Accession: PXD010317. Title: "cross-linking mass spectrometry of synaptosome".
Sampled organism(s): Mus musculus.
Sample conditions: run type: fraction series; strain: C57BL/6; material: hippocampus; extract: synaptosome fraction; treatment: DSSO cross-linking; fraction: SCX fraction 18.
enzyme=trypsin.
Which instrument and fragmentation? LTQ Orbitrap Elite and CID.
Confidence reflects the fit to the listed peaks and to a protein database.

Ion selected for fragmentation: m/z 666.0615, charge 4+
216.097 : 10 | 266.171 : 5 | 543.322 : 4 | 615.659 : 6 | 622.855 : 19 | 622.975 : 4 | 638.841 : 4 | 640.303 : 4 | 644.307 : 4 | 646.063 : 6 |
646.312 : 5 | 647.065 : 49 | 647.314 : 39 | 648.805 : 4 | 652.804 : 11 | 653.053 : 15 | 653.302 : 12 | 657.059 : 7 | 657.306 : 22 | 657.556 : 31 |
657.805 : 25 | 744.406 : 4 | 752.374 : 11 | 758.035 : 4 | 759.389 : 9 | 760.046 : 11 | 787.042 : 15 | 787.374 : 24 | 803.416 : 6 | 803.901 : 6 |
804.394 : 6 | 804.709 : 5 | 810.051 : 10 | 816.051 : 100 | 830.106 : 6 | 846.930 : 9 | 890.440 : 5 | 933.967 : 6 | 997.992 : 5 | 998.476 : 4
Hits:
- SQSSNYGASSSSTM(+15.99)IGFHVADSLRR	probable
Mods: oxidation on M14
Formula: C109H173N35O41S
Theoretical neutral mass: 2660.2249 Da
Precursor mass error: -3.0 ppm
Matched intensity: 37%
Bonds covered: 10 of 24
From protein: Dual specificity calcium/calmodulin-dependent 3',5'-cyclic nucleotide phosphodiesterase 1A (Pde1a, Q61481)
Position in protein: 450-474
Matched peaks: 216.10 (b2), 266.17 (y4^2+), 622.98 (y17^3+), 644.31 (y24^4+), 758.04 (y21^3+), 787.04 (y22^3+), 787.37 (y22^3+ 13C), 803.42 (y14^2+), 816.05 (y23^3+), 846.93 (y15^2+), 890.44 (y16^2+), 933.97 (y17^2+), 997.99 (y19^2+)